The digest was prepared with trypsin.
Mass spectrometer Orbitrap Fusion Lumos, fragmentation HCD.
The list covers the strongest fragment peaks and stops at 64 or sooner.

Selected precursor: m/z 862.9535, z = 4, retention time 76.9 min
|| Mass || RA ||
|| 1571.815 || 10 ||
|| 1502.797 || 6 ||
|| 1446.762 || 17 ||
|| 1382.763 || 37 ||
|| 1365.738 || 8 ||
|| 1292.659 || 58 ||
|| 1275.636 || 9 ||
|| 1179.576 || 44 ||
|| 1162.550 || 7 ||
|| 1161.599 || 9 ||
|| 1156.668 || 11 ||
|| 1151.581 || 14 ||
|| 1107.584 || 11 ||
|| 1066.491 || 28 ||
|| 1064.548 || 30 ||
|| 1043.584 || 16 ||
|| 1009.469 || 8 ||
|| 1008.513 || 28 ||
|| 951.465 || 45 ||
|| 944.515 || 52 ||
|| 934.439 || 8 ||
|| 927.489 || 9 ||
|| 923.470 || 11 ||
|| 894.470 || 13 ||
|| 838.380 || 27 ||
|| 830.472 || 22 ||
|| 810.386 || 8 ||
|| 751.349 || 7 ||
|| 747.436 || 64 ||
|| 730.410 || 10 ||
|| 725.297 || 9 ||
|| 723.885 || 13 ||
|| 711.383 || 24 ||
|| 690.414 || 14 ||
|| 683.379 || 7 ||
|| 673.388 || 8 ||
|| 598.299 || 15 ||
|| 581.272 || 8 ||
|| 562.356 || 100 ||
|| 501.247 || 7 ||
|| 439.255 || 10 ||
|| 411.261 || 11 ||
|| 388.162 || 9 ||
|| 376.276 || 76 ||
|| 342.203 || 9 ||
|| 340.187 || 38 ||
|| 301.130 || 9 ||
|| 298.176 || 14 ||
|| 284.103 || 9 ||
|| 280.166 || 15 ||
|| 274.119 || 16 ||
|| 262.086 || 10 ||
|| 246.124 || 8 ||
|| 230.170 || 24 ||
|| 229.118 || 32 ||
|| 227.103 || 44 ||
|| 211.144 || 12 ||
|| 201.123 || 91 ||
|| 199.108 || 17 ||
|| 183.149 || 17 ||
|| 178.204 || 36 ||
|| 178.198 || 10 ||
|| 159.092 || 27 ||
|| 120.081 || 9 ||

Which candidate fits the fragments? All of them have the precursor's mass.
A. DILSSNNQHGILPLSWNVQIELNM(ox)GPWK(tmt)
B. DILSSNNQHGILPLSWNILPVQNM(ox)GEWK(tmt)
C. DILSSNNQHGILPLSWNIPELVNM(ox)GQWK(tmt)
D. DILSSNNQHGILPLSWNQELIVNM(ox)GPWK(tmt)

Answer: C
Match counts for b and y ions: 9 for A, 11 for B, 16 for C and 9 for D.

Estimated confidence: very high
Annotation: y2 at 562.356; a2 at 201.123; y1 at 376.276; y4 at 747.436; b12 at 1292.659; y6-CH4SO at 944.515; PE internal at 227.103; b11 at 1179.576; IPE internal at 340.187; y10-CH4SO at 1382.763; b2 at 229.118; b10 at 1066.491; y6 at 1008.513; immonium W at 159.092; cleaved tag at 230.170; PLSWNI internal at 711.383; y5-CH4SO at 830.472; y10 at 1446.762; PE-CO internal at 199.108; LP-CO internal at 183.149; y7-CH4SO at 1043.584; SW internal at 274.119; PLS-H2O internal at 280.166; PLSWN internal at 598.299; y3 at 690.414; a11 at 1151.581; PLS internal at 298.176; y10 2+ at 723.885; y5 at 894.470; LP internal at 211.144; y8-CH4SO at 1156.668; LPLS internal at 411.261; y7 at 1107.584; PELV internal at 439.255; NM(ox) internal at 262.086; b15-H2O at 1571.815; y4-NH3 at 730.410; b3 at 342.203; WN internal at 301.130; b12-NH3 at 1275.636; SWN internal at 388.162; SW-CO internal at 246.124; y3-NH3 at 673.388; b9 at 1009.469; LSWN internal at 501.247; b11-NH3 at 1162.550; b14 at 1502.797